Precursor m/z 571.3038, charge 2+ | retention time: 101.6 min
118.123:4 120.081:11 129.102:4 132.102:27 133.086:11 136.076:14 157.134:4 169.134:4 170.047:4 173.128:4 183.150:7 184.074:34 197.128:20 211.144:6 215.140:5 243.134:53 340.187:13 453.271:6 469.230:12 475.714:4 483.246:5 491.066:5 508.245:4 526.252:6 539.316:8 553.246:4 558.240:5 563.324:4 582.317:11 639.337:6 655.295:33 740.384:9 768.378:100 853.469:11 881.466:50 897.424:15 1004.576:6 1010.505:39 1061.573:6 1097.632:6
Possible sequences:
1. IPLEEGELEL, almost certain
Calculated mass: 1140.5914 Da
Mass error: +1.4 ppm
Share of listed intensity explained: 67%
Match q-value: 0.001
Protein: Beta/gamma crystallin domain-containing protein 1 (CRYBG1, Q9Y4K1)
Protein positions: 1485-1494
Stretches of unproven order: I1-P2, L3-E4
Explained peaks: 132.102 = y1, 183.150 = a2, 211.144 = b2, 243.134 = y2-H2O, 340.187 = int PLE, 453.271 = b4, 469.230 = int PLEE, 526.252 = int PLEEG, 582.317 = b5, 639.337 = b6, 655.295 = int PLEEGE, 740.384 = a7, 768.378 = b7, 853.469 = a8, 881.466 = b8, 1010.505 = b9

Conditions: The sample was sourced from Homo sapiens. A protease was not used on the sample before the peptides were measured. Instrument of acquisition: Orbitrap Ascend.